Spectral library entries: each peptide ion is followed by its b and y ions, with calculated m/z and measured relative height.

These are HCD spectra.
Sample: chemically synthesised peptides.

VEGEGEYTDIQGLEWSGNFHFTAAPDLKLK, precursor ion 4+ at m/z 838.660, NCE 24
(229.118;0.208) "b2", (260.197;0.021) "y2", (286.140;0.042) "b3", (357.231;0.042) "y6(2+)", (415.182;0.083) "b4", (501.376;0.062) "y4", (601.246;0.188) "b6", (611.321;0.062) "y16(3+)",
(620.856;0.021) "y11(2+)", (654.335;0.042) "y17(3+)", (692.030;0.021) "y18(3+)", (694.390;0.042) "y12(2+)", (711.037;0.042) "y19(3+)", (713.456;0.104) "y6", (751.412;0.062) "y13(2+)", (753.723;0.125) "y20(3+)",
(764.310;0.104) "b7", (779.922;0.396) "y14(2+)", (784.493;0.021) "y7", (791.418;0.062) "y21(3+)", (823.438;0.688) "y15(2+)", (855.530;0.042) "y8", (863.443;0.021) "y23(3+)", (865.357;0.083) "b8",
(916.478;1.000) "y16(2+)", (917.797;0.021) "y24(3+)", (956.578;0.042) "y9", (980.384;0.438) "b9", (980.999;0.708) "y17(2+)", (1037.542;0.125) "y18(2+)", (1041.840;0.042) "y28(3+)", (1066.052;0.625) "y19(2+)",
(1093.468;0.146) "b10", (1103.646;0.042) "y10", (1130.081;0.146) "y20(2+)", (1221.527;0.083) "b11", (1278.548;0.250) "b12", (1391.633;0.042) "b13", (1520.675;0.083) "b14"

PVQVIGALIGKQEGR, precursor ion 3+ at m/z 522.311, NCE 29
(175.119;0.050) "y1", (197.128;0.380) "b2", (232.140;0.140) "y2", (325.187;0.280) "b3", (337.683;0.080) "y6(2+)", (361.183;0.040) "y3", (394.225;0.140) "y7(2+)", (424.255;0.120) "b4",
(450.767;0.070) "y8(2+)", (486.285;0.030) "y9(2+)", (489.242;0.130) "y4", (514.796;0.310) "y10(2+)", (537.340;0.060) "b5", (571.338;0.590) "y11(2+)", (617.337;0.120) "y5", (620.872;0.520) "y12(2+)",
(665.398;0.170) "b7", (667.396;0.040) "b13(2+)", (674.358;0.610) "y6", (684.902;1.000) "y13(2+)", (734.436;0.450) "y14(2+)", (787.442;0.200) "y7", (900.526;0.140) "y8", (971.563;0.050) "y9",
(1028.585;0.240) "y10", (1141.669;0.130) "y11"

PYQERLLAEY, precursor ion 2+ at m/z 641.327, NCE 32
(182.081;0.550) "y1", (261.123;0.360) "b2", (311.124;0.060) "y2", (337.666;0.150) "b5(2+)", (382.161;0.040) "y3", (389.182;0.120) "b3", (394.208;0.320) "b6(2+)", (450.751;0.290) "b7(2+)",
(486.269;0.300) "b8(2+)", (518.225;0.030) "b4", (550.790;0.300) "b9(2+)", (674.326;0.200) "b5", (764.430;0.140) "y6", (787.410;0.250) "b6", (893.473;0.290) "y7", (900.494;0.400) "b7",
(971.531;0.540) "b8", (1021.531;1.000) "y8", (1100.573;0.360) "b9", (1184.595;0.600) "y9"

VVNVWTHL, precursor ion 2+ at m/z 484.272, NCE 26
(132.102;0.380) "y1", (199.144;0.350) "b2", (269.161;0.190) "y2", (313.187;0.180) "b3", (370.208;0.160) "y3", (385.203;0.050) "y6(2+)", (412.255;0.030) "b4", (556.288;0.250) "y4",
(655.356;0.150) "y5", (769.399;1.000) "y6", (836.441;0.090) "b7", (868.468;0.140) "y7"